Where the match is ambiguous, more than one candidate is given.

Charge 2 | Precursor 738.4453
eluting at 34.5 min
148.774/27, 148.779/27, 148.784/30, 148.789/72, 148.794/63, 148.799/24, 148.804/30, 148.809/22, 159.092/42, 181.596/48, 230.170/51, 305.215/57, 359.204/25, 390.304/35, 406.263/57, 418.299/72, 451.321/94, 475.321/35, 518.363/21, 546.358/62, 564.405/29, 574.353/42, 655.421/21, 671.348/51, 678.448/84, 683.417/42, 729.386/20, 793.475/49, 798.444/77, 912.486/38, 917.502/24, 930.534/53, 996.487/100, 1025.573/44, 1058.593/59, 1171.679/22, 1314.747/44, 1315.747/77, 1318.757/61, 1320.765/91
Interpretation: [TMTpro]-LGAHDNLK[TMTpro]
Conf.: secure
Modifications: a TMTpro tag on the N-terminus and a TMTpro tag on K8; Molecular formula: C53[13C]14H112N14[15N]4O18; Monoisotopic mass: 1474.8753 Da; Mass error: +0.5 ppm; Matched intensity: 45%; Backbone bonds with an ion: 7 of 7; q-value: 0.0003; Organism: Mus musculus; Neutral mass: 1474.876 Da; Residues the ladder does not order: none
Marked peaks:
mz,ion
305.215,tag ion
390.304,a(1)
418.299,b(1)
451.321,y(1)
475.321,b(2)
518.363,a(3)
546.358,b(3)
564.405,y(2)
655.421,a(4)
678.448,y(3)
683.417,b(4)
793.475,y(4)
798.444,b(5)
912.486,b(6)
930.534,y(5)
1025.573,b(7)
1058.593,y(7)

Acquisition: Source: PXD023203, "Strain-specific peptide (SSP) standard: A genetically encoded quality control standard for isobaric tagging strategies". Sample organism: Mus musculus. The peptides come from proteins digested with trypsin. The spectra come from Orbitrap Eclipse, and fragmentation was by HCD.